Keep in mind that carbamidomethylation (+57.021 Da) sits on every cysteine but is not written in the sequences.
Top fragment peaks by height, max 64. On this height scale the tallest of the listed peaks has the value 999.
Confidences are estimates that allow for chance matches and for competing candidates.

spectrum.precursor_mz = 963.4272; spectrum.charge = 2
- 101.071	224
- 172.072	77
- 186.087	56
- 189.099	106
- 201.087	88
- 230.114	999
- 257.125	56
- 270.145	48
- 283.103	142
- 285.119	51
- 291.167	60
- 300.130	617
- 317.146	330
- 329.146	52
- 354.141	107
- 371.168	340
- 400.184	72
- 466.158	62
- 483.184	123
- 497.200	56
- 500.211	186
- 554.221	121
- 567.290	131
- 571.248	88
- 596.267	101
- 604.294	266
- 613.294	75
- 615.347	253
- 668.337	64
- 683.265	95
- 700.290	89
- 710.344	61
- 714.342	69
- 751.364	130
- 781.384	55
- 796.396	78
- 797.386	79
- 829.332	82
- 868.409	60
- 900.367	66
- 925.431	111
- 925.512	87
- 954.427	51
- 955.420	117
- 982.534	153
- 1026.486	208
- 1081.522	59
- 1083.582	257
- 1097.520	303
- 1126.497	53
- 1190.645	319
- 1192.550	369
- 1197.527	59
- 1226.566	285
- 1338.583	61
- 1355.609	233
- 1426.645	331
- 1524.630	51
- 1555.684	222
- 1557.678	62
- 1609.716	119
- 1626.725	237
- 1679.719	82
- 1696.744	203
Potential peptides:
1) NGQAEAEEATEQTHISPN (0.99)
Formula: C77H120N24O34
Calculated monoisotopic mass: 1924.8399 Da
Precursor mass error: -0.0 ppm
Intensity explained: 68%
Cleavages seen: 14 of 17
Organism: Homo sapiens
Neutral mass: 1924.840 Da
Order not shown by the fragments: N1-G2, H14-I15, P17-N18
Peak identities: 230.11 [y2], 317.15 [y3], 567.29 [y5], 668.34 [y6], 796.40 [y7], 925.43 [y8], 1026.49 [y9], 1097.52 [y10], 1226.57 [y11], 1355.61 [y12], 1426.65 [y13], 1555.68 [y14], 1626.73 [y15], 172.07 [b2], 300.13 [b3], 371.17 [b4], 500.21 [b5], 571.25 [b6], 700.29 [b7], 829.33 [b8], 900.37 [b9], 1609.72 [b15], 1696.74 [b16], 1338.58 [y12-NH3], 283.10 [b3-NH3], 354.14 [b4-NH3], 483.18 [b5-NH3], 554.22 [b6-NH3], 683.27 [b7-NH3], 1679.72 [b16-NH3], 954.43 [precursor-H2O²⁺], 186.09 [int. GQ], 201.09 [int. AE], 257.13 [int. GQA], 329.15 [int. QAE], 400.18 [int. QAEA], 101.07 [imm. Q]

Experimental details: Sample from Homo sapiens. Fragmented by HCD.